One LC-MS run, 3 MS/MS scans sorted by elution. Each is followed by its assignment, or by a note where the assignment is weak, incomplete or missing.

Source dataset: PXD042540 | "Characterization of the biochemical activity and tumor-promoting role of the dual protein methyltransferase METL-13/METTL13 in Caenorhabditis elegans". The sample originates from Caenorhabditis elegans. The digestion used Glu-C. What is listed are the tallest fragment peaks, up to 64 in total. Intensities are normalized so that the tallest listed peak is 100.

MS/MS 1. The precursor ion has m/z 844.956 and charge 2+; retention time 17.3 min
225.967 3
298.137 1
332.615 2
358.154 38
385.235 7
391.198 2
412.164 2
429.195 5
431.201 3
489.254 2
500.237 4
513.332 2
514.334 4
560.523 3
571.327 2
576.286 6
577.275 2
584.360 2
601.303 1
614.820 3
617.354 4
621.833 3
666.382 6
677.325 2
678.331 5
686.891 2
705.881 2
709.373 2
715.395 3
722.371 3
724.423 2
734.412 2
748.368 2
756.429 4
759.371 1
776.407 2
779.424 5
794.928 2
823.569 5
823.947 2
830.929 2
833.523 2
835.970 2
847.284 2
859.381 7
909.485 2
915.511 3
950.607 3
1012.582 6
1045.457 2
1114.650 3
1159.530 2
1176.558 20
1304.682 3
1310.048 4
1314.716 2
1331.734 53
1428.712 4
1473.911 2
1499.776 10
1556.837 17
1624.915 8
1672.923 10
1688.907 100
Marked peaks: 576.286 (y5), 677.325 (y6 +T), 776.407 (y7 +V), 1176.558 (y11), 1304.682 (y12 +K), 709.373 (y13++ +I), 513.332 (b5), 1012.582 (b10), 1331.734 (b13 +TFA), 666.382 (b13++), 1556.837 (b15 +PQ), 759.371 (y7-NH3), 1159.530 (y11-NH3), 1314.716 (b13-NH3), 705.881 (b14-H2O++), 1688.907 (precursor), 601.303 (internal PGM(ox)VVT)
Rank 1: TGIIKPGM(ox)VVTFAPQN
Estimated confidence: 98%
Molecular formula: C76H125N19O22S
Explained intensity: 54%
Source protein: Elongation factor 1-alpha (eef-1A.1, P53013)

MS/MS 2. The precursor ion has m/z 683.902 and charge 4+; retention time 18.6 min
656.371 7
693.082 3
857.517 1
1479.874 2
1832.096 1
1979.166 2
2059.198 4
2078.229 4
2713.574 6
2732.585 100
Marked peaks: 656.371 (y6), 1479.874 (b12), 693.082 (b19+++), 2059.198 (b19-H2O), 2732.585 (precursor)
Rank 1: RPLRLPLQDVYKIGGIGTVPVGRVE
Estimated confidence: 60%
Could also be: anything else (40%)

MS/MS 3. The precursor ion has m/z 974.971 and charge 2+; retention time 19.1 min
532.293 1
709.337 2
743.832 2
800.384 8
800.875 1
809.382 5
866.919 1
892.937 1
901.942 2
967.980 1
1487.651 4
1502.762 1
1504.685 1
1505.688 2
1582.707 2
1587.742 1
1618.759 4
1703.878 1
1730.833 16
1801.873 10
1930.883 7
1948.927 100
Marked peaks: 532.293 (y5), 1504.685 (b13), 809.382 (b14++ +I), 1730.833 (b15 +I), 1801.873 (b16 +A), 1487.651 (b13-NH3), 743.832 (b13-H2O++), 800.384 (b14-H2O++), 800.875 (b14-NH3++), 892.937 (b16-NH3++), 1948.927 (precursor), 1505.688 (b13 isotope)
Rank 1: LSM(ox)DNNRNLDLDSIIAE
Estimated confidence: 90%
Molecular formula: C79H133N23O32S
Explained intensity: 87%